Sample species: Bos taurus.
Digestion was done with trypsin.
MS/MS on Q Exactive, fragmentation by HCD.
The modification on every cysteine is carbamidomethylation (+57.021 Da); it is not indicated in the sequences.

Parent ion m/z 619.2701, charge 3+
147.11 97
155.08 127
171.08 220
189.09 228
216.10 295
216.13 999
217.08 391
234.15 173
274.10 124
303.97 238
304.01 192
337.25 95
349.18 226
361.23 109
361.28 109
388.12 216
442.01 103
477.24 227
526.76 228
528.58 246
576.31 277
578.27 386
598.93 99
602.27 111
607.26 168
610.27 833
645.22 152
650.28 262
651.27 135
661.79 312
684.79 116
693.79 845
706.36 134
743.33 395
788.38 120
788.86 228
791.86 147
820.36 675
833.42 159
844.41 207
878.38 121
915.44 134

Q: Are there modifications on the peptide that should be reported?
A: Yes, this peptide has oxidation on M9.

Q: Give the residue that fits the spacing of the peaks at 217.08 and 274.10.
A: It works out to 57.02, which fits glycine (G) (residue mass 57.02).

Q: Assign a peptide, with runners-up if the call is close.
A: TDGPVSSEM[Oxidation]ESSRNESK
Conf.: 99%

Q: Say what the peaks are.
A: y1 at 147.11, a2 at 189.09, b2 at 217.08, y2 at 234.15, b3 at 274.10, y4 at 477.24, y11 2+ at 650.28, y12-CH4SO 2+ at 661.79, y12-H2O 2+ at 684.79, y12 2+ at 693.79, y13 2+ at 743.33, y14 2+ at 791.86, y15 2+ at 820.36

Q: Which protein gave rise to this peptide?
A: Melanoma inhibitory activity protein 2 (MIA2, A0A3Q1LM15), residues 1265 to 1281 (not unique: other genes encoding it, 1).